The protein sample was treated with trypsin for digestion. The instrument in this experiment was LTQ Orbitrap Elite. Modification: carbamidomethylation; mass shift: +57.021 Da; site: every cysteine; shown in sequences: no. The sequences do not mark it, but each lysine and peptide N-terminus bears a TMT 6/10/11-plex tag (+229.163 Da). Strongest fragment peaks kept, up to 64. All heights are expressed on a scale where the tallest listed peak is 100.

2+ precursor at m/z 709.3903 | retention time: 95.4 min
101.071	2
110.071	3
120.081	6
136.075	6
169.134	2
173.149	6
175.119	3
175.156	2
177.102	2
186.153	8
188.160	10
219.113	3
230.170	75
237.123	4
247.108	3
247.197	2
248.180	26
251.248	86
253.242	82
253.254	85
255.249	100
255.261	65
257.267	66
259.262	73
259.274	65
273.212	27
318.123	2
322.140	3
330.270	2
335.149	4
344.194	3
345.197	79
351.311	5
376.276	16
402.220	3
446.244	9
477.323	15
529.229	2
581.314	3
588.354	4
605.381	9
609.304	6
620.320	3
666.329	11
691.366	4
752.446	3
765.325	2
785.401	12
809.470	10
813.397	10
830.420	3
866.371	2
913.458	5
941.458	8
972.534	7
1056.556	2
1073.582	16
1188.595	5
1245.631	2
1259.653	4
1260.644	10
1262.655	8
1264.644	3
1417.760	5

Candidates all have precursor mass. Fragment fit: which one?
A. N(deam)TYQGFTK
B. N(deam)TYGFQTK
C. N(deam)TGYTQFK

Answer: B, N(deam)TYGFQTK. A count of matched b and y ions gives 9 for A, 13 for B and 7 for C.

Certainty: confident
Peak identities: y1 376.276, y2 477.323, y3 605.381, y4 752.446, y5 809.470, y6 972.534, y7 1073.582, b1 345.197, b2 446.244, b3 609.304, b4 666.329, b5 813.397, b6 941.458, y3-NH3 588.354, y7-NH3 1056.556, a3 581.314, a5 785.401, a6 913.458, imm Q 101.071, imm F 120.081, imm Y 136.075, intact tag 230.170